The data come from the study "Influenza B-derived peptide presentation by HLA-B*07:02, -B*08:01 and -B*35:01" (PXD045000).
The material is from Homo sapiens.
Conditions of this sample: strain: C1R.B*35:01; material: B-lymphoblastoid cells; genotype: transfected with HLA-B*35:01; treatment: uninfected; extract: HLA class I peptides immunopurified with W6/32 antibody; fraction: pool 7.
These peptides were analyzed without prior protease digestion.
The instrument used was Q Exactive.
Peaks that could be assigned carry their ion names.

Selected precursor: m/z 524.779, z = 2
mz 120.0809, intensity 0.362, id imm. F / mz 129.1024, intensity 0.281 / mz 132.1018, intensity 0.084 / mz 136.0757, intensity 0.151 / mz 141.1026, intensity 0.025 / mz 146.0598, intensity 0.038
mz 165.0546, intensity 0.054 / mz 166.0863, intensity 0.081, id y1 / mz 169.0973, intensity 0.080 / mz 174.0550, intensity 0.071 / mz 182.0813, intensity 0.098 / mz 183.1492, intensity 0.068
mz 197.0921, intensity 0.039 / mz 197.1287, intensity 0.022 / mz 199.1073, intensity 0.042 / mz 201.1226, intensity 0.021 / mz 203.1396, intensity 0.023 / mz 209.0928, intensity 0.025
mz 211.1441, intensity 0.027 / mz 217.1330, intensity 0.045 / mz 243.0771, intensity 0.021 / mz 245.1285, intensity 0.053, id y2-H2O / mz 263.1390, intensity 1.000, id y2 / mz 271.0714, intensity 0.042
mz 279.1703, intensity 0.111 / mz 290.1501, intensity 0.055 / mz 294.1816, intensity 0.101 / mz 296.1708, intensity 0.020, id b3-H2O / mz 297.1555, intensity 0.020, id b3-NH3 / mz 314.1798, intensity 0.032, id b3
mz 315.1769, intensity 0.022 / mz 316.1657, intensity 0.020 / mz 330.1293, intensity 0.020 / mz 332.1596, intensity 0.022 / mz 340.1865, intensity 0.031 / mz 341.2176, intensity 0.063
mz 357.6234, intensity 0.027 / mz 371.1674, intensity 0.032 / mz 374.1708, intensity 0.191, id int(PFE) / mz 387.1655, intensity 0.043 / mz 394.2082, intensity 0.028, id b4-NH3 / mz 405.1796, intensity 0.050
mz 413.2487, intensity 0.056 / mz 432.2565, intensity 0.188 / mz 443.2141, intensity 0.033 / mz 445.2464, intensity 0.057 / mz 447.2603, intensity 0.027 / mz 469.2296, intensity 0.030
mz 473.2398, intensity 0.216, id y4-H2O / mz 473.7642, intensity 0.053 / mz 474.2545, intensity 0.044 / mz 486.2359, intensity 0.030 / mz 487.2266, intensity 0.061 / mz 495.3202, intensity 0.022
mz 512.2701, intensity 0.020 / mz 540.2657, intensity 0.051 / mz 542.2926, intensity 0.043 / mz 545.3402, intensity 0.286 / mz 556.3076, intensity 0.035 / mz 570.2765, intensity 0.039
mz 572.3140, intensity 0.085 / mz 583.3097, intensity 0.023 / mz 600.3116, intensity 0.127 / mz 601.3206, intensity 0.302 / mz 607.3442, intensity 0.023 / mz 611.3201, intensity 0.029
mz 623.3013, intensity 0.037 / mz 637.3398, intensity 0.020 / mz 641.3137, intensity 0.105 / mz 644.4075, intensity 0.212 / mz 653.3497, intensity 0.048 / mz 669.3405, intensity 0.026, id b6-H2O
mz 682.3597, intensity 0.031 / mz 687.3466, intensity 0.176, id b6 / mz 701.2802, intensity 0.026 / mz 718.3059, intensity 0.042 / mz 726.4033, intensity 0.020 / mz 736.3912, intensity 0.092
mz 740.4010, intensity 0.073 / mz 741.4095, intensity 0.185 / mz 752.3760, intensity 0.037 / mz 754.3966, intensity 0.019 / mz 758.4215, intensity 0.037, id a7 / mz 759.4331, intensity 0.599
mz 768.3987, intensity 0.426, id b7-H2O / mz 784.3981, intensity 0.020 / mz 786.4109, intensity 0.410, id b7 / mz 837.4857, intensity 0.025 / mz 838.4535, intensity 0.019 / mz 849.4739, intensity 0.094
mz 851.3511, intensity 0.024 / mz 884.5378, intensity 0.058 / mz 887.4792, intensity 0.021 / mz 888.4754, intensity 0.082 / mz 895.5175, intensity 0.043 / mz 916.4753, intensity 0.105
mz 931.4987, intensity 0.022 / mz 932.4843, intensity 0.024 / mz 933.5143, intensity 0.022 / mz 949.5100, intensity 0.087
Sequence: NAKPFEVPF
Match confidence: high
Modifications: none
Calculated mass: 1047.5389 Da
Matched intensity: 35%
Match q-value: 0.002
Taxon: Homo sapiens
Residues the ladder does not order: N1-K3, P4-E6
Apparently also in the isolation window: TPLEEAIKF/2 at m/z 524.29, with 199.11 -> b2, 294.18 -> y2, 570.28 -> b5, 607.34 -> y5, 641.31 -> b6, 736.39 -> y6, 754.40 -> b7, 849.47 -> y7